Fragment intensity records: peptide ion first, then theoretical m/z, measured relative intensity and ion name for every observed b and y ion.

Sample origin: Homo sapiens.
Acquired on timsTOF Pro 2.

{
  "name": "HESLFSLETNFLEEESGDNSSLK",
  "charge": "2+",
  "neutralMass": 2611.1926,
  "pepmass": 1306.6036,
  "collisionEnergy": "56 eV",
  "m_z": [614.293, 701.325, 720.352, 807.384, 814.409, 936.427, 943.452, 1065.469, 1158.543, 1194.512, 1307.596],
  "i": [85.8, 79.2, 84.2, 58.3, 41.7, 69.2, 51.7, 99.2, 34.2, 39.2, 100.0],
  "annotation": ["b5", "b6", "y7", "y8", "b7", "y9", "b8", "y10", "b10", "y11", "y12"]
}

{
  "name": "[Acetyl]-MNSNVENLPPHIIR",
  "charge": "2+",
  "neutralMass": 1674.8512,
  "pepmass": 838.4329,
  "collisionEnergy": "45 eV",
  "m_z": [288.101, 288.203, 375.133, 489.176, 588.245, 635.399, 717.287, 732.452, 831.330, 845.536, 944.414, 959.578, 1088.621, 1187.690, 1301.732],
  "i": [28.8, 79.1, 24.2, 83.0, 78.4, 41.2, 61.4, 100.0, 68.6, 42.5, 52.9, 64.7, 81.1, 28.1, 56.2],
  "annotation": ["b2", "y2", "b3", "b4", "b5", "y5", "b6", "y6", "b7", "y7", "b8", "y8", "y9", "y10", "y11"]
}

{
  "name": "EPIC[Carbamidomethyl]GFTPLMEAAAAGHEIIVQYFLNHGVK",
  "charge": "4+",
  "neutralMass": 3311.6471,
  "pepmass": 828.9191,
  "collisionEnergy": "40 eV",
  "m_z": [704.307, 805.355, 814.457, 941.927, 948.510, 984.029, 1015.492, 1055.011, 1084.068, 1146.532, 1149.589, 1254.657, 1559.858],
  "i": [63.9, 76.6, 83.0, 42.6, 83.0, 17.0, 89.4, 86.5, 58.2, 61.0, 63.9, 100.0, 13.5],
  "annotation": ["b6", "b7", "y7", "b18(2+)", "y17(2+)", "y18(2+)", "b9", "b20(2+)", "y20(2+)", "b10", "y21(2+)", "y23(2+)", "y13"]
}

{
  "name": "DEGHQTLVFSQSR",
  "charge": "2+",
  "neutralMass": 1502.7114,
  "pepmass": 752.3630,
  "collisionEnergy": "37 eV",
  "m_z": [439.157, 477.242, 567.216, 624.310, 668.263, 723.378, 781.348, 836.462, 880.416, 937.510, 1065.569],
  "i": [62.7, 35.1, 81.3, 26.9, 50.0, 49.2, 100.0, 85.1, 72.4, 65.7, 45.5],
  "annotation": ["b4", "y4", "b5", "y5", "b6", "y6", "b7", "y7", "b8", "y8", "y9"]
}

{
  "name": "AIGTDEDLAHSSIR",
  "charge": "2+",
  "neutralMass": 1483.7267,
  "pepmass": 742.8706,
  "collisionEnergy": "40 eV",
  "m_z": [343.198, 375.235, 458.225, 462.267, 587.267, 599.326, 670.363, 702.294, 783.447, 815.378, 886.415, 898.474, 1023.474, 1027.517, 1110.506, 1142.544, 1243.591, 1300.613, 1310.622],
  "i": [27.2, 12.4, 16.6, 66.6, 11.1, 100.0, 86.9, 11.8, 47.7, 13.9, 11.5, 63.4, 22.9, 31.6, 8.5, 27.7, 7.0, 44.0, 7.9],
  "annotation": ["b4", "y3", "b5", "y4", "b6", "y5", "y6", "b7", "y7", "b8", "b9", "y8", "b10", "y9", "b11", "y10", "y11", "y12", "b13"]
}